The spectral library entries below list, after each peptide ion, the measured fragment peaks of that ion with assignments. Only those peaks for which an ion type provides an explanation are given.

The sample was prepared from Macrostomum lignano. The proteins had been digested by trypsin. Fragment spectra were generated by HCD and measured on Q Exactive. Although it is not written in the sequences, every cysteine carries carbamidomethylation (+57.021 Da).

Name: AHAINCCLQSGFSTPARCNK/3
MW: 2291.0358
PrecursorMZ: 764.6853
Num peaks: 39
101.07 8 Q immonium
110.07 17 H immonium
120.08 33 F immonium
129.10 8 y1-H2O
130.09 4 y1-NH3
133.04 12 C(cam) immonium
147.11 7 y1
181.11 28 a2
209.10 100 b2
242.15 4 internal LQ
275.08 4 internal NC
280.14 59 b3
334.15 6 b6++
365.23 4 a4
373.19 15 y6++
393.22 12 b4
423.72 4 y7++
435.11 4 internal NCC
467.23 5 y8++
507.27 9 b5
612.79 6 y11++
667.30 8 b6
728.35 5 y6-NH3
745.38 35 y6
827.33 14 b7
846.43 15 y7
893.39 5 y15++
933.46 24 y8
940.41 12 b8
950.42 12 y16++
1006.95 7 y17++
1033.96 4 y18-NH3++
1042.47 13 y18++
1068.47 4 b9
1080.53 6 y9
1137.55 13 y10
1212.52 4 b11
1224.58 21 y11
1352.64 8 y12
Estimated confidence: 0.99

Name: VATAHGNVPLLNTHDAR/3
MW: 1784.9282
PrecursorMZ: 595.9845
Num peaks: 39
110.07 53 H immonium
143.12 21 a2
171.11 22 b2
172.07 12 internal GN
175.12 21 y1
183.15 21 internal PL-CO
195.09 8 internal HG
209.10 9 internal AH
211.14 16 internal PL
246.16 100 y2
249.62 10 y4++
253.09 7 internal HD
254.15 10 b3-H2O
272.16 8 b3
309.13 8 internal HGN
357.17 9 y6++
361.18 17 y3
408.20 14 internal HGNV
424.23 13 b9++
452.26 9 a5
480.26 10 b5
481.22 8 y4-NH3
498.24 25 y4
518.78 13 y9++
599.29 28 y5
623.33 9 a7
651.32 35 b7
695.32 8 y6-H2O
696.31 12 y6-NH3
713.33 74 y6
722.39 14 a8
732.38 9 b8-H2O
750.39 82 b8
809.39 9 y7-NH3
826.42 43 y7
932.53 7 a10
939.50 16 y8
960.52 22 b10
1036.55 31 y9
Estimated confidence: 0.99

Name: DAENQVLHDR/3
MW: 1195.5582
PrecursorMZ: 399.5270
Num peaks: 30
101.07 16 Q immonium
102.06 22 E immonium
110.07 42 H immonium
112.09 6 R-NH3 immonium
158.09 9 y1-NH3
159.08 100 a2
169.06 5 b2-H2O
173.09 8 internal AE-CO
175.12 62 y1
187.07 26 b2
201.09 5 internal AE
214.11 10 y3++
226.08 23 internal EN-H2O
243.11 15 internal NQ
244.09 7 internal EN
251.15 8 internal LH
270.65 8 y4++
290.15 20 y2
342.18 5 internal NQV
354.14 17 internal ENQ-H2O
372.15 6 internal ENQ
375.20 7 y6-H2O++
375.70 10 y6-NH3++
410.18 5 y3-NH3
427.21 45 y3
523.26 6 y4-NH3
540.29 61 y4
639.36 29 y5
750.39 6 y6-NH3
767.41 7 y6
Estimated confidence: 0.99

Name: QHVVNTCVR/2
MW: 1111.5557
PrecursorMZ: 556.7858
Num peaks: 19
101.07 13 a1
110.07 47 H immonium
112.09 6 R-NH3 immonium
133.04 6 C(cam) immonium
158.09 7 y1-NH3
175.12 32 y1
248.11 45 b2-H2O
249.10 100 b2-NH3
266.12 11 b2
274.19 7 y2
347.18 7 b3-H2O
348.17 30 b3-NH3
365.19 9 b3
492.76 8 y8++
535.26 10 y4
547.78 17 prec-H2O++
649.31 27 y5
748.38 57 y6
847.44 54 y7
Estimated confidence: 0.99

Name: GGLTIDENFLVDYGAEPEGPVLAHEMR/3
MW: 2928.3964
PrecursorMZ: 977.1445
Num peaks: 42
102.06 7 E immonium
120.08 13 F immonium
136.08 31 Y immonium
169.13 8 internal PV-CO
175.12 18 y1
187.14 26 internal LT-CO
197.13 13 internal PV
199.11 16 internal EP-CO
215.14 19 internal LT
227.10 31 internal EP
228.13 29 b3
245.08 10 internal DE
254.15 10 internal GPV
258.11 7 internal GAE
262.12 7 internal NF
284.12 8 internal PEG
292.13 6 internal YGA
306.16 18 y2
311.17 57 b4-H2O
329.18 44 b4
330.16 8 internal TID
336.12 13 internal DYG
359.12 20 internal DEN
375.20 11 internal NFL
391.16 6 internal ENF
407.16 8 internal DYGA
424.26 18 b5-H2O
435.20 10 y3
505.27 10 y9++
506.19 19 internal DENF
572.26 23 y4
618.31 33 y11++
643.30 29 y5
756.38 19 y6
952.51 18 y8
1009.53 33 y9
1138.57 7 y10
1235.62 100 y11
1364.67 12 y12
1492.72 15 y14
1655.80 7 y15
1770.82 7 y16
Estimated confidence: 0.99